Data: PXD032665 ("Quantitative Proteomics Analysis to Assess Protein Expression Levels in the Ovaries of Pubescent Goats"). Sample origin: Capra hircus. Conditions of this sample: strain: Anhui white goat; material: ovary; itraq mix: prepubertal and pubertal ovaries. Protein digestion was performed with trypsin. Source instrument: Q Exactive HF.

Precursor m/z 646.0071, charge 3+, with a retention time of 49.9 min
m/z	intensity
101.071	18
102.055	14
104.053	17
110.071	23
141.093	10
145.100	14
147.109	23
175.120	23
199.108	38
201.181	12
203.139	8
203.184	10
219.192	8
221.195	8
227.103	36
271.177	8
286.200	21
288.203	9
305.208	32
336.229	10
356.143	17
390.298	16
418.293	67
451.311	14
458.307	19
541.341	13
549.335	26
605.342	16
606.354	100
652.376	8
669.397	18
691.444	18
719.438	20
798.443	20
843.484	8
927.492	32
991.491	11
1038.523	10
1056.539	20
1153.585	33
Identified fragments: 606.354 is b3; 418.293 is b1; 1153.585 is y10-CH4SO; 927.492 is y8-CH4SO; 549.335 is b2; 175.120 is y1; 798.443 is y7-CH4SO; 719.438 is b4; 458.307 is y4; 101.071 is Imm-Q; 691.444 is a4; 104.053 is Imm-M; 356.143 is int(PEE); 605.342 is y5; 390.298 is a1; 102.055 is Imm-E; 541.341 is y5-CH4SO; 991.491 is y8; 288.203 is y2; 271.177 is y2-NH3
Peptide: [iTRAQ8plex]-IMGIPEEEQM[Oxidation]GLLR (prob. 0.99)
Modifications: an iTRAQ 8-plex tag on the N-terminus and oxidation on M10
Theoretical neutral mass: 1935.0112 Da
Precursor mass error: -6.1 ppm
Backbone bonds with an ion: 9 of 13
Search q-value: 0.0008
Precursor neutral mass: 1934.999 Da
Residues whose order the peaks leave open: P5-E6, E7-Q9, G11-L12